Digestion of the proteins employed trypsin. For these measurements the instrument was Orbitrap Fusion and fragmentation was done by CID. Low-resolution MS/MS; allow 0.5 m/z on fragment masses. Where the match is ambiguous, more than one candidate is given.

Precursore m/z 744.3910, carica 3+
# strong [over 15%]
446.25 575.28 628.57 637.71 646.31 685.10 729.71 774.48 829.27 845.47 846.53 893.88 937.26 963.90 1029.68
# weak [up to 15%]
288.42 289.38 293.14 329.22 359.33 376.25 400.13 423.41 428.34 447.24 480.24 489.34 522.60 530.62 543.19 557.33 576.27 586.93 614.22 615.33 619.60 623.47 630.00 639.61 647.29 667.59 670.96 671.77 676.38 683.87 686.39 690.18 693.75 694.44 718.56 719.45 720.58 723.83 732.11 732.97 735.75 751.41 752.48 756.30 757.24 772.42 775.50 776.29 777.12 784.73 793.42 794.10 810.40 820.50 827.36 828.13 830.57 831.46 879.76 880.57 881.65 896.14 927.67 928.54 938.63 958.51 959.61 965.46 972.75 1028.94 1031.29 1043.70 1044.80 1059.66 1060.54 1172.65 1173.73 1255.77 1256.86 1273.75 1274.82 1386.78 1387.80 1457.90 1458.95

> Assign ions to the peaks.
685.10 (b10-18^2), 829.27 (b13^2), 729.71 (b11^2), 963.90 (b16-18^2 or y17-18^2), 628.57 (b9-18^2), 893.88 (b14^2), 845.47 (y8), 774.48 (y7), 575.28 (y5), 637.71 (b9^2), 446.25 (y4), 646.31 (y6), 937.26 (b15^2), 846.53 (y8 M+1), 880.57 (b6), 359.33 (y3), 693.75 (b10^2), 288.42 (y2 or y5^2), 972.75 (b16^2), 1028.94 (b17^2), 522.60 (b7^2), 447.24 (y4 M+1), 775.50 (y7 M+1), 576.27 (y5 M+1), 647.29 (y6 M+1), 1043.70 (b7), 1172.65 (b8), 1386.78 (b10), 793.42 (b12^2), 751.41 (b5), 881.65 (b6 M+1), 958.51 (y9), 1457.90 (b11), 530.62 (y10^2), 557.33 (y5-18), 720.58 (b11-18^2), 1059.66 (y10), 1273.75 (b9), 676.38 (y12^2), 752.48 (b5 M+1), 1274.82 (b9 M+1), 1044.80 (b7 M+1), 1060.54 (y10 M+1)

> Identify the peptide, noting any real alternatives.
[+229.1629]-GFGFIEYETLAQAESAIR
Confidence in the match: very high
Lower-ranked matches: none